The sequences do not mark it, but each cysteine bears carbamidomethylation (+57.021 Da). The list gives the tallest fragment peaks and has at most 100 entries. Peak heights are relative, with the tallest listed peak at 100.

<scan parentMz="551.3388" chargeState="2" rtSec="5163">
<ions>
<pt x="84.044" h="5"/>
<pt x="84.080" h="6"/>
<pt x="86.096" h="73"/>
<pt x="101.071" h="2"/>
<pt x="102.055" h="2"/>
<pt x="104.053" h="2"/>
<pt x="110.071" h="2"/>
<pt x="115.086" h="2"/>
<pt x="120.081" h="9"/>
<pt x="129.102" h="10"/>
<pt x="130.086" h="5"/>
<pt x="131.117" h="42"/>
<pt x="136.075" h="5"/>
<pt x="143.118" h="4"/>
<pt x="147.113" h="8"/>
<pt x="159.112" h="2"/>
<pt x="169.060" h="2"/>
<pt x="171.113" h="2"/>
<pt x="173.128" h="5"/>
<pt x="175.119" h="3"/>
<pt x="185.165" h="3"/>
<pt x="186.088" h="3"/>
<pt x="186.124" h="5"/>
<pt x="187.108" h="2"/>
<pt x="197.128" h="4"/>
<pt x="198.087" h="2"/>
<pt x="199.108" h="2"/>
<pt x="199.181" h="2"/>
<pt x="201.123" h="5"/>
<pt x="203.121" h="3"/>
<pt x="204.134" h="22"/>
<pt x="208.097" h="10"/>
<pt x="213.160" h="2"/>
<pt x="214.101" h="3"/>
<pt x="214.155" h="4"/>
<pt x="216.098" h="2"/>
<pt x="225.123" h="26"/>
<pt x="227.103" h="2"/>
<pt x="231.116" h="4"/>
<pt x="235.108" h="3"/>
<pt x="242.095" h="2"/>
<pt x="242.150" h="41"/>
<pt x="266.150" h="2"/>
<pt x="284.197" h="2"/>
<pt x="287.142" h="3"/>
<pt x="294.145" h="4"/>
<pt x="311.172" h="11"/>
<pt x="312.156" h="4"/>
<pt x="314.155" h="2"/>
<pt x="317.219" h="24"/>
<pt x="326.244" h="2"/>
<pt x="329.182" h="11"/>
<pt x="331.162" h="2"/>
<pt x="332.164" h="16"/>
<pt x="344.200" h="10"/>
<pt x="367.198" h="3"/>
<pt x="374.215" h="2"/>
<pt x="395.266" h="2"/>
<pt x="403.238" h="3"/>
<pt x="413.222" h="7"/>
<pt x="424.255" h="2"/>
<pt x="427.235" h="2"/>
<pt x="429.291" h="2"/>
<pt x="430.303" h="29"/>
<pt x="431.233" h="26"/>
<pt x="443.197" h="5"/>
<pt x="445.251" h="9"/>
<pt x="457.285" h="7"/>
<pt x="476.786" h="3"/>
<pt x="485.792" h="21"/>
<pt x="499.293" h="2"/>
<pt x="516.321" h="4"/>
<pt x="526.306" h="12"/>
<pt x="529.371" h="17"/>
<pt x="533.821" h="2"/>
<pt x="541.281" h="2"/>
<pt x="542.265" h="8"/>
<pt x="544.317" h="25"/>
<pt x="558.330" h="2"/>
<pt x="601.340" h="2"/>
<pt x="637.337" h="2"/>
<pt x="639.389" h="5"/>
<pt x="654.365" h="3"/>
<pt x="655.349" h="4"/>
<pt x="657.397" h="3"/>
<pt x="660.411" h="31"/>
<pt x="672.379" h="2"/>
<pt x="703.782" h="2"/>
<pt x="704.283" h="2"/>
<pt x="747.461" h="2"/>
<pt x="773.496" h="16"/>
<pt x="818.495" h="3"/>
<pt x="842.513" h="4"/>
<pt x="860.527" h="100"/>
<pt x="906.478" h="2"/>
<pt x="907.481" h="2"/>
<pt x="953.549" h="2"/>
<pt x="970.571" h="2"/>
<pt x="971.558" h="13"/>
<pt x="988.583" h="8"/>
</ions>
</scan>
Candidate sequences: {"LQSIMVLLGK": 0.99}
Formula: C50H92N12O13S | Calculated monoisotopic mass: 1100.6628 Da | Precursor mass error: +0.3 ppm | Bonds covered: 9 of 9 | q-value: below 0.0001 | Source protein: Uncharacterized protein (KIW84_061211, A0A9D5A426) | Protein positions: 241-250 | Residues whose order the peaks leave open: none
Annotation:
Imm-Q-NH3 84.044
Imm-K-NH3 84.080
Imm-L/I 86.096
Imm-Q 101.071
Imm-M 104.053
y1-H2O 129.102
y1-NH3 130.086
int. LG-CO 143.118
y1 147.113
int. LG 171.113
int. SI-CO 173.128
int. VL-CO 185.165
y2-H2O 186.124
y2-NH3 187.108
int. QS-H2O 198.087
int. SI 201.123
int. MV-CO 203.121
y2 204.134
int. VL 213.160
a2 214.155
int. QS 216.098
b2-NH3 225.123
int. MV 231.116
b2 242.150
int. LLG 284.197
b3-H2O 311.172
b3-NH3 312.156
int. SIM-H2O 314.155
y3 317.219
int. VLL 326.244
b3 329.182
int. SIM 332.164
int. IMV 344.200
b4-H2O 424.255
y4 430.303
int. SIMV 431.233
int. IMVL 457.285
y9-H2O²⁺ 485.792
y5 529.371
b6-H2O 654.365
b6-NH3 655.349
y6 660.411
b6 672.379
y7 773.496
y8-H2O 842.513
y8 860.527
y9-H2O 970.571
y9-NH3 971.558
y9 988.583

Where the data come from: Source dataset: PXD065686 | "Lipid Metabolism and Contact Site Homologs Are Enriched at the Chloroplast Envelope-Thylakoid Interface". Species sampled: Lathyrus oleraceus. Sample conditions: material: chloroplast membrane fraction; extract: sucrose gradient membrane fraction, in-gel tryptic digest. The proteins had been digested by trypsin. The mass spectrometer was Orbitrap Eclipse.